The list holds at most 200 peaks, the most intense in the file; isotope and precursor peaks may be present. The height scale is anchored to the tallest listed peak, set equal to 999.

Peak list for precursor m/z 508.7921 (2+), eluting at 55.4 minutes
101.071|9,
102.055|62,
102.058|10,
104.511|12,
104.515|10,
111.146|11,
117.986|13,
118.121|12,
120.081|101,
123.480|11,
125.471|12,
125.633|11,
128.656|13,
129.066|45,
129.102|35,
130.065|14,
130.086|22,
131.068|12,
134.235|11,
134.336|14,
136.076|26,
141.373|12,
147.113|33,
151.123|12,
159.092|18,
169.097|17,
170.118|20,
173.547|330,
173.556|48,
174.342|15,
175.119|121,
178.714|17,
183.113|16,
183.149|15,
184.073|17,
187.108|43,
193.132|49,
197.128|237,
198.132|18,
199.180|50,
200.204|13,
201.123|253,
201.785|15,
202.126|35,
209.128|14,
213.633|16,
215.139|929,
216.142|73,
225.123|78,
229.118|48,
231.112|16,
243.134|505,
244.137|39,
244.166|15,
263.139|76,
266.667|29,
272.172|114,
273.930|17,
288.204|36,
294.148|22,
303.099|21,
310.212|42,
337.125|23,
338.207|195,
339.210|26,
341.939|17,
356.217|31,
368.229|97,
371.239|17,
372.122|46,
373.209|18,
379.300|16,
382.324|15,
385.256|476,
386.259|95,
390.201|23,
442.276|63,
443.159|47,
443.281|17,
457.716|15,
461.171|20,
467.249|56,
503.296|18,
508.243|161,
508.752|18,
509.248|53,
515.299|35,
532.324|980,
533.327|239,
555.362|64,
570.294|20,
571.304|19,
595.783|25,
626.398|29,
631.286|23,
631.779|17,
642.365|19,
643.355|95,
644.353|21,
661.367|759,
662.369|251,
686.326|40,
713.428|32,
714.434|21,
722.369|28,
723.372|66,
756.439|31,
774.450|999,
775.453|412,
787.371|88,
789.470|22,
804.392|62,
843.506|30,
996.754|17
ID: EILEFPIR
How sure: confident
Modifications: none
Precursor mass error: -0.6 ppm
Backbone bonds with an ion: 6 of 7
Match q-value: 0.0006
Neutral mass: 1015.570 Da
Order taken from the database: E1-I2
Fragment matches: y6 = 774.450, y4 = 532.324, a2 = 215.139, y5 = 661.367, b2 = 243.134, y3 = 385.256, y6 M+1 = 775.453, y5 M+1 = 662.369, y4 M+1 = 533.327, b3-H2O = 338.207, y1 = 175.119, imm F = 120.081, y3-NH3 = 368.229, y5-H2O = 643.355, y3 M+1 = 386.259, b2-H2O = 225.123, a2 M+1 = 216.142, a1 = 102.055, b4-H2O = 467.249, b2 M+1 = 244.137, y2 = 288.204, y4-NH3 = 515.299, y6-H2O = 756.439, b3 = 356.217, y4²⁺ = 266.667, b3-H2O M+1 = 339.210, internal LEF = 390.201, y5-H2O M+1 = 644.353

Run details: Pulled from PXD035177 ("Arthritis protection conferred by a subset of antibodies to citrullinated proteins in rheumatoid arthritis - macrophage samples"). The sample material stems from Mus musculus. The sample: material: macrophage protein extract; treatment: LPS stimulation overnight; dose: 500 ng/ml LPS; extract: immunoprecipitation with biotinylated monoclonal antibody. Proteins were subjected to digestion with trypsin. Peptides were fragmented with HCD and the spectra were recorded on Orbitrap Fusion Lumos.